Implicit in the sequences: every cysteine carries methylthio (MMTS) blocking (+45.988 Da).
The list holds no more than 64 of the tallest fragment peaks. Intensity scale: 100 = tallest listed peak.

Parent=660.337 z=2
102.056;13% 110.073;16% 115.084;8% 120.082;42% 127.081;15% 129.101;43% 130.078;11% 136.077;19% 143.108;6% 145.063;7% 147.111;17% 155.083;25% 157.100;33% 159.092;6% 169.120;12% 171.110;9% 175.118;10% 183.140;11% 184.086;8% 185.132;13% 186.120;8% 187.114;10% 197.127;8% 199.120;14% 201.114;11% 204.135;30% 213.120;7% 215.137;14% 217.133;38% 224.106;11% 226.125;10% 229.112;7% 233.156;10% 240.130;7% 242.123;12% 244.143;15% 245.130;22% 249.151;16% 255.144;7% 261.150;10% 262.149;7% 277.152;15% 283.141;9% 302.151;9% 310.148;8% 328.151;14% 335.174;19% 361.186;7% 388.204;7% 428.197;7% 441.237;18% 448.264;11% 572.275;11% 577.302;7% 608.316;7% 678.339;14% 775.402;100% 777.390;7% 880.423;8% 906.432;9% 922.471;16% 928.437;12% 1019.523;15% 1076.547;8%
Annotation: y(1) +K at 147.111 | y(2) +G at 204.135 | y(3) +M at 335.174 | y(4) +L at 448.264 | y(5) +E at 577.302 | y(7) +PT at 775.402 | y(7)++ at 388.204 | y(8) +F at 922.471 | y(9) +P at 1019.523 | y(10) +G at 1076.547 | b(2) +VG at 157.100 | b(4)-H2O at 283.141 | a(2) at 129.101 | internal GPF at 302.151 | internal PTE at 328.151 | internal PTEL at 441.237 | internal PFPTE at 572.275 | immonium E at 102.056 | immonium F at 120.082
Leading candidate: VGSGPFPTELMGK (50%) or VGSGPFPTEIMGK (50%)
Measured neutral mass: 1318.659 Da

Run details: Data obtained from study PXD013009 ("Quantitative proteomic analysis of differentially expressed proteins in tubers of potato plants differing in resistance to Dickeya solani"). The sample was sourced from Solanum tuberosum. Conditions of this sample: material: tuber tissue. Enzymatic digestion was performed using trypsin. MS used: Q Exactive.